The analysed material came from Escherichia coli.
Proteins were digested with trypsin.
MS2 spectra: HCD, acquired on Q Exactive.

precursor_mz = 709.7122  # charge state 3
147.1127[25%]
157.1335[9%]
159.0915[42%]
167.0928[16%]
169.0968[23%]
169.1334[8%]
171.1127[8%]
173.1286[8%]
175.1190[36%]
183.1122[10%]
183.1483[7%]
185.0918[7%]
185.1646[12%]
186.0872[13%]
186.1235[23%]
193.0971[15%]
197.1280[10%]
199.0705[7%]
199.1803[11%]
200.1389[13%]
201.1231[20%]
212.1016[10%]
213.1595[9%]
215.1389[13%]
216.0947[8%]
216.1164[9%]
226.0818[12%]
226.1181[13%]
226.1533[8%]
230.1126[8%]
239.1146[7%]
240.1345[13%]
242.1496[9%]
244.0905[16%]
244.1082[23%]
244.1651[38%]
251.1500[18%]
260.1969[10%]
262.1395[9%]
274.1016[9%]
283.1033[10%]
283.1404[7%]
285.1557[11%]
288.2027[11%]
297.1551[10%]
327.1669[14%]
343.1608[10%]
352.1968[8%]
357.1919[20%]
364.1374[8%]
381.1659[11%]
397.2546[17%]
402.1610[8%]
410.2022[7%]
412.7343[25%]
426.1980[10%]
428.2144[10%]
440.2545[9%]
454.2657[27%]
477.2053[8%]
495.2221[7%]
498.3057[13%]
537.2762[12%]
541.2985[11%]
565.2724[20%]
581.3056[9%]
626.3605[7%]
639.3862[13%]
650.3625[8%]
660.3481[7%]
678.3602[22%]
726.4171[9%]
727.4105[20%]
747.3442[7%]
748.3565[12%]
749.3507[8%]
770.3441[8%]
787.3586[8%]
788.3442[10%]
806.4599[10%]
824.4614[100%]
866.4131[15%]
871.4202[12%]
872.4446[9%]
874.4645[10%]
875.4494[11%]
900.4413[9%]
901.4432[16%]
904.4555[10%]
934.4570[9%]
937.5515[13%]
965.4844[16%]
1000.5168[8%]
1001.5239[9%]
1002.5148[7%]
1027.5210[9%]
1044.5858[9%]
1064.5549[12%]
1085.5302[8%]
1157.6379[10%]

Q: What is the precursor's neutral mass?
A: Subtract 1.00728 from the m/z and multiply the result by 3: 2126.115 Da.

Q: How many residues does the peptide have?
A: Number of residues: 19.

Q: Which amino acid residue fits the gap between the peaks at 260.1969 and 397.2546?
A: Subtraction gives 137.0577, which matches the residue mass of histidine (H) (137.0589).

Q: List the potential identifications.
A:
- WGLIQTGDVGYLPTQTHLK (prob. 0.99)

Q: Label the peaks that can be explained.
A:
147.1127	y1
159.0915	immonium W
216.1164	a2
244.1082	b2
260.1969	y2
274.1016	internal TGD
327.1669	internal PTQ
352.1968	internal THL
357.1919	b3
397.2546	y3
402.1610	internal QTGD
412.7343	y7^2+
428.2144	internal PTQT
498.3057	y4
565.2724	internal PTQTH
581.3056	b5-NH3
626.3605	y5
678.3602	internal PTQTHL
727.4105	y6
806.4599	y7-H2O
824.4614	y7
937.5515	y8
1027.5210	b10
1157.6379	y10